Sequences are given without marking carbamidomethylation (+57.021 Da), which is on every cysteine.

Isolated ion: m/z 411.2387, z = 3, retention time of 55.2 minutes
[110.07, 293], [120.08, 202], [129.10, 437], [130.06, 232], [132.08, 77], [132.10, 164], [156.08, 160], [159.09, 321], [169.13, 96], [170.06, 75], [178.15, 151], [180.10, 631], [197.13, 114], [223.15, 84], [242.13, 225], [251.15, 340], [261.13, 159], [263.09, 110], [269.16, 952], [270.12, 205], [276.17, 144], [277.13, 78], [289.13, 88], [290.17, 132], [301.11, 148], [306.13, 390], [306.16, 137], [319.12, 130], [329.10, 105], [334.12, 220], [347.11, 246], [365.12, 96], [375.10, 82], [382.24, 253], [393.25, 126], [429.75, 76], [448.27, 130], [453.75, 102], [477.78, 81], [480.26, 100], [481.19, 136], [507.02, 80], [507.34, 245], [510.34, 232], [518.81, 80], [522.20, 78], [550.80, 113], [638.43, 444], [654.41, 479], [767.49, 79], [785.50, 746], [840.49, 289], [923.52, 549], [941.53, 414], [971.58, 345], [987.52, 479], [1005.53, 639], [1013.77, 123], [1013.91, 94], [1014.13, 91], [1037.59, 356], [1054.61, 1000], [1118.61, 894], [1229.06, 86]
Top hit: IM(ox)WFKKLHL (99%)
Monoisotopic mass: 1230.6947 Da; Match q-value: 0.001; Residues whose order the peaks leave open: none
Matched peaks:
m/z 1054.61: y8-CH4SO
m/z 269.16: y2
m/z 1118.61: y8
m/z 785.50: y6
m/z 638.43: y5
m/z 971.58: y7
m/z 251.15: y2-H2O
m/z 159.09: imm(W)
m/z 110.07: imm(H)
m/z 382.24: y3
m/z 507.34: internal KKLH
m/z 510.34: y4
m/z 120.08: imm(F)
m/z 132.10: y1
m/z 261.13: b2
m/z 481.19: internal M(ox)WF
m/z 393.25: y6 2+
m/z 197.13: b2-CH4SO
m/z 550.80: b8 2+
m/z 477.78: y7-NH3 2+

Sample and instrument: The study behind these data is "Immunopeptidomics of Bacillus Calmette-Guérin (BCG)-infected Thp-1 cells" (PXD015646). Conditions of this sample: organism: Homo sapiens infected with Mycobacterium bovis BCG; strain: THP-1; material: macrophage-like cells (PMA-differentiated); treatment: infection with BCG-GFP; extract: HLA class I-bound peptides (W6/32 immunoprecipitation); fraction: pooled even HPLC fractions. No protease digestion was performed before the peptides were measured. Recorded on Orbitrap Fusion Lumos.